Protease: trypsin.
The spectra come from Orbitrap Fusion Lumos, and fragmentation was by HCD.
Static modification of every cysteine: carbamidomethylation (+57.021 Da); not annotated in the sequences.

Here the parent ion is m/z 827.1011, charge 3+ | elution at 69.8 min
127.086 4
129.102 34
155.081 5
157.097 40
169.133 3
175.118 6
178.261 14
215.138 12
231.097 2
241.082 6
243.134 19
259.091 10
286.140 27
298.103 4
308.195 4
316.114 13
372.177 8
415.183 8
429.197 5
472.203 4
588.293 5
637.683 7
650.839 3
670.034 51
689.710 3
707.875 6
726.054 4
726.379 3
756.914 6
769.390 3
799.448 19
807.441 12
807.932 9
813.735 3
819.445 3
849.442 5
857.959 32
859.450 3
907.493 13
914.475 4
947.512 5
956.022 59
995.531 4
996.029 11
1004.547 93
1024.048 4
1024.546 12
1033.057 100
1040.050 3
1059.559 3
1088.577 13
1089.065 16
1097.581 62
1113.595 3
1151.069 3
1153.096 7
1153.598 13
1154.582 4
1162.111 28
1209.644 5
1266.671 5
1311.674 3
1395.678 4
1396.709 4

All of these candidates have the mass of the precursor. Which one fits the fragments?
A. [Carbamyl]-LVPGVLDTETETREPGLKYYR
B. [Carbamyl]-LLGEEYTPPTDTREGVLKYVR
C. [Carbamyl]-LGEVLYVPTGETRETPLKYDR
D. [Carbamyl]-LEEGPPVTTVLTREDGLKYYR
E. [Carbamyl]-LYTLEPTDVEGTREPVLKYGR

Choice D, [Carbamyl]-LEEGPPVTTVLTREDGLKYYR. Matched b and y ions stand at 5 for A, 4 for B, 4 for C, 18 for D and 4 for E.

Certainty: 0.85
Peak annotations: y18²⁺ = 1033.06; y17²⁺ = 1004.55; y19²⁺ = 1097.58; y16²⁺ = 956.02; b1 = 157.10; a1 = 129.10; y14²⁺ = 857.96; y20²⁺ = 1162.11; b2 = 286.14; y6 = 799.45; y19-NH3²⁺ = 1089.07; int. EEG = 316.11; y20-NH3²⁺ = 1153.60; y19-H2O²⁺ = 1088.58; y15²⁺ = 907.49; int. LT = 215.14; y13²⁺ = 807.44; y18-NH3²⁺ = 1024.55; y17-NH3²⁺ = 996.03; int. EE = 259.09; b3 = 415.18; b20²⁺ = 1153.10; int. EE-H2O = 241.08; y1 = 175.12; y12²⁺ = 756.91; int. GP = 155.08; y14-NH3²⁺ = 849.44; y16-NH3²⁺ = 947.51; int. GP-CO = 127.09; y17-H2O²⁺ = 995.53; y11-NH3 = 1396.71; y7 = 914.48; int. EEG-H2O = 298.10; b4 = 472.20; y18-H2O²⁺ = 1024.05; y10²⁺ = 650.84; int. EE-CO = 231.10